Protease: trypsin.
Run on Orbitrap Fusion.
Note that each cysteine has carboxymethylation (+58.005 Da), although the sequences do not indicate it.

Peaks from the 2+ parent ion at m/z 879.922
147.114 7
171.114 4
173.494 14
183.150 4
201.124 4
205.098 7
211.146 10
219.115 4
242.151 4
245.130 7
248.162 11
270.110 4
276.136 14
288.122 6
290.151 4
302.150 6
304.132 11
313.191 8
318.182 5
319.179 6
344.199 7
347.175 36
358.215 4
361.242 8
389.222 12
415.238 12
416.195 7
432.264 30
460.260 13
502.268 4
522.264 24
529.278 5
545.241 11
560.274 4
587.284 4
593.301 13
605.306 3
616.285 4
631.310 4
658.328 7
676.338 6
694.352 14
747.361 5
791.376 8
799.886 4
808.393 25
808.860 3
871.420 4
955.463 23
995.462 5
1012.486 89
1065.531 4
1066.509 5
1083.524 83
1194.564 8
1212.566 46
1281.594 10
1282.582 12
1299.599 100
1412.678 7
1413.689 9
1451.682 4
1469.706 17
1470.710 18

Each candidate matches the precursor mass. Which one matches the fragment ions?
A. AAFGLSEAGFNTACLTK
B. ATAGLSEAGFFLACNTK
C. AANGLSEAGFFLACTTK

A

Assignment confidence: almost certain, 99%
Assignments: y1 147.114 | internal GL 171.114 | internal LS 201.124 | internal FG 205.098 | internal AF 219.115 | y2 248.162 | internal SEA-H2O 270.110 | internal AFG 276.136 | internal SEA 288.122 | b3 290.151 | internal FGL 318.182 | a4 319.179 | b4 347.175 | internal AFGL 389.222 | a5 432.264 | b5 460.260 | y4 522.264 | b6-H2O 529.278 | y5 593.301 | b7-H2O 658.328 | b7 676.338 | y6 694.352 | y15-H2O++ 799.886 | y7 808.393 | precursor-NH3++ 871.420 | y8 955.463 | y9-NH3 995.462 | y9 1012.486 | y10 1083.524 | y11-H2O 1194.564 | y11 1212.566 | y12-H2O 1281.594 | y12-NH3 1282.582 | y12 1299.599 | y13 1412.678 | y13 isotope 1413.689 | y14 1469.706 | y14 isotope 1470.710